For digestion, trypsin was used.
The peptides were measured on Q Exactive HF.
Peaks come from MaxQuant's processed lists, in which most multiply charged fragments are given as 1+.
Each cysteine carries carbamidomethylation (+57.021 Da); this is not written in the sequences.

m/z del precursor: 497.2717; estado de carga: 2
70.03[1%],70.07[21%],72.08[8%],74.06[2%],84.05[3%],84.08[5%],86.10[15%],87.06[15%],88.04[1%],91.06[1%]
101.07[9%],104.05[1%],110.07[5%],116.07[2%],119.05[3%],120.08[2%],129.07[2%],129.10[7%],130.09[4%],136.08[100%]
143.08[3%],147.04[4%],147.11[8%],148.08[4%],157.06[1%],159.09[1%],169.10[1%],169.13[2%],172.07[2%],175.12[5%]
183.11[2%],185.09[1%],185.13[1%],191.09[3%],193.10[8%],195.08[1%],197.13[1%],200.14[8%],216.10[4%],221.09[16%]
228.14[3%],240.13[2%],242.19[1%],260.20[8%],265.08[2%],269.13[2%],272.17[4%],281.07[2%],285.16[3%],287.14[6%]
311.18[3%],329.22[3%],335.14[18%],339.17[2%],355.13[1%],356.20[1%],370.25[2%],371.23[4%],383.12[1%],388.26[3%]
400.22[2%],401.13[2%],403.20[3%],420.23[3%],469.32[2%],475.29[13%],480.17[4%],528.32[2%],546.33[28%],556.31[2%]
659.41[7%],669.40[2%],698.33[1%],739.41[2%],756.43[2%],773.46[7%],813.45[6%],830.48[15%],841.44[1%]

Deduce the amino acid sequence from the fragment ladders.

Neutral mass 992.529 Da (precursor m/z 497.2717, 2+).

y series (read from the C-terminus; start 19.018, water plus a proton):
y1 147.11: +128.09 = K
y2 260.20: +113.09 = L/I
y3 388.26: +128.06 = Q
y4 475.29: +87.03 = S
y5 546.33: +71.04 = A
y6 659.41: +113.08 = L/I
y7 773.46: +114.05 = N
y8 830.48: +57.02 = G
Subtract the last y ion from the whole peptide (MH+): 163.06 = Y

b series, read from the N-terminus, beginning at a proton (1.007):
b2 221.09: +220.08 = a gap (could be G + Y, in either order)
b3 335.14: +114.05 = N

Peptide: YGNIASQLK | calculated mass: 992.529 Da. Note that the steps do not separate L from I.

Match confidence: very strong, 99%
What each peak is:
147.11 y1
260.20 y2
388.26 y3
475.29 y4
546.33 y5
659.41 y6
773.46 y7
830.48 y8
221.09 b2
335.14 b3
129.10 y1-18
130.09 y1-17
242.19 y2-18
370.25 y3-18
371.23 y3-17
528.32 y5-18
756.43 y7-17
813.45 y8-17
193.10 a2
172.07 internal GN
185.13 internal IA
200.14 internal NI-28
216.10 internal SQ
228.14 internal NI
269.13 internal ASQ-18
285.16 internal GNI
287.14 internal ASQ
356.20 internal GNIA
400.22 internal IASQ
84.05 imm Q-17
84.08 imm K-17
86.10 imm L/I
87.06 imm N
101.07 imm Q
136.08 imm Y